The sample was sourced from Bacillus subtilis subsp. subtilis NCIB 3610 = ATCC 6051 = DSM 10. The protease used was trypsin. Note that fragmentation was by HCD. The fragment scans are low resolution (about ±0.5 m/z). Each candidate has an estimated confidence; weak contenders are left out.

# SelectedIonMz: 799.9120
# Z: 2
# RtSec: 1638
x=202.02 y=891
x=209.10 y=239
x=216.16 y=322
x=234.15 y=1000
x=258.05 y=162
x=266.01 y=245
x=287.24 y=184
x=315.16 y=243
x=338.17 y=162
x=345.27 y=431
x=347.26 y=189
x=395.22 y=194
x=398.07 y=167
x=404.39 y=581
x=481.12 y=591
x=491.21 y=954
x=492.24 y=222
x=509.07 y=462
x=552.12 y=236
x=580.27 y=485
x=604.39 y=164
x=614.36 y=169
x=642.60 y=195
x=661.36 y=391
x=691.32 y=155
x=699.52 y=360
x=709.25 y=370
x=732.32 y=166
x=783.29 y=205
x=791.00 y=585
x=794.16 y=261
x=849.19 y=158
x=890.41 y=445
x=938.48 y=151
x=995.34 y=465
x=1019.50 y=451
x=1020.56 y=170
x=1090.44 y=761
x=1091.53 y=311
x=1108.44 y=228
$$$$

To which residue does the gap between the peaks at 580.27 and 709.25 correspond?
The residue mass of glutamate (E) is 129.04, which matches the gap of 128.98.

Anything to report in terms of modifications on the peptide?
No, none to report.

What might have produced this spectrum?
SNIGHAESAAGISGLSK
Confidence: firm, 99%
Not ruled out: n/a

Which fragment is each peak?
234.15 y2; 347.26 y3; 491.21 y5; 604.39 y6; 661.36 y7; 732.32 y8; 890.41 y10; 1019.50 y11; 1090.44 y12; 614.36 y13^2; 699.52 y15^2; 202.02 b2; 315.16 b3; 509.07 b5; 580.27 b6; 709.25 b7; 938.48 b10; 995.34 b11; 1108.44 b12; 691.32 b7-H2O; 287.24 a3; 791.00 parent-H2O^2; 1020.56 y11+i; 1091.53 y12+i

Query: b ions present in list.
b2, b3, b5, b6, b7, b10, b11 and b12.